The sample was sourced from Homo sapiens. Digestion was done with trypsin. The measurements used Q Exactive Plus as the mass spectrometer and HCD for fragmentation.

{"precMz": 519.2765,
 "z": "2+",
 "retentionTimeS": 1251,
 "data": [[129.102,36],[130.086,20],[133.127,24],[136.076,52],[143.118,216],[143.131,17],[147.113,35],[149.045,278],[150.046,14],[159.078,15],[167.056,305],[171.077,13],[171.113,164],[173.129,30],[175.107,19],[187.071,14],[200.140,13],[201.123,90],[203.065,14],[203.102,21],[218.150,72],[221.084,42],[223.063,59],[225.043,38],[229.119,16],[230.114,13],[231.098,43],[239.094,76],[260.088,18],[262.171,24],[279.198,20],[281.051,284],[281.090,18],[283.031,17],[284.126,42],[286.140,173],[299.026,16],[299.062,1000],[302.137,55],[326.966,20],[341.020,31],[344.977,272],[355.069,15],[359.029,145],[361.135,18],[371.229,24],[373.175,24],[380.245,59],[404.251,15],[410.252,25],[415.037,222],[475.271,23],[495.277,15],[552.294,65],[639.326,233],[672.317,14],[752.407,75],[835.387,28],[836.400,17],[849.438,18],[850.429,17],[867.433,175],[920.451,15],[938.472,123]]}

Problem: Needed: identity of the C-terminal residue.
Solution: K, that is, lysine.

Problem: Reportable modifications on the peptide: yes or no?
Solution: Yes, a SILAC label on K10.

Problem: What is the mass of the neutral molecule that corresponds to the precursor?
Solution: Neutral mass = 2 × (m/z − 1.00728) = 1036.538 Da.

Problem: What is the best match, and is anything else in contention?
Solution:
* VADISGDTQK(+4.03) [very strong, 99%]

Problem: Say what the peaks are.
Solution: 133.127 y1-H2O, 143.118 a2, 171.113 b2, 260.088 internal SGD, 262.171 y2-NH3, 279.198 y2, 286.140 b3, 361.135 internal SGDT, 373.175 internal DISG, 380.245 y3, 495.277 y4, 552.294 y5, 639.326 y6, 752.407 y7, 867.433 y8, 938.472 y9

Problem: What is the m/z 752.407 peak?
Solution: m/z 752.407 corresponds to y7, i.e. the last 7 residues (ISGDTQK), charge 1+.

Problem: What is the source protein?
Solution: Staphylococcal nuclease domain-containing protein 1 (SND1, Q7KZF4), residues 504 to 513.

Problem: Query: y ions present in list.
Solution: y2, y3, y4, y5, y6, y7, y8 and y9.

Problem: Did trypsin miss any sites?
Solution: Missed cleavages: none.